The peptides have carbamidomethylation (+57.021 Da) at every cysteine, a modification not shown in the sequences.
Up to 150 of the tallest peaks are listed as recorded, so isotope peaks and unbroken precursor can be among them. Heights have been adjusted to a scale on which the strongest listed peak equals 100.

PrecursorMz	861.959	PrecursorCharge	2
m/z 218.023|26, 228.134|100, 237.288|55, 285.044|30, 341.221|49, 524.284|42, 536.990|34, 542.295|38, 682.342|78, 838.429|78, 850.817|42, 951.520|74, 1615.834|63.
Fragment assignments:
y6: 682.34
y8 +GV: 838.43
y9 +I: 951.52
b2 +[Carbamyl]-AL: 228.13
b3 +L: 341.22
b5 +NS: 542.30
b5-18: 524.28
Suggested sequence: [Carbamyl]-ALLNSMVIGVTEGFTK - 0.40

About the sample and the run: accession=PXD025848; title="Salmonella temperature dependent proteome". The sample comes from Salmonella enterica subsp. enterica serovar Typhimurium str. 14028S. Experimental condition: strain: 14028s (NCTC 12023); genotype: wild type; material: whole cell lysate; treatment: growth temperature 20 °C; medium: LB medium. Proteolysis: trypsin. Measured on Q Exactive.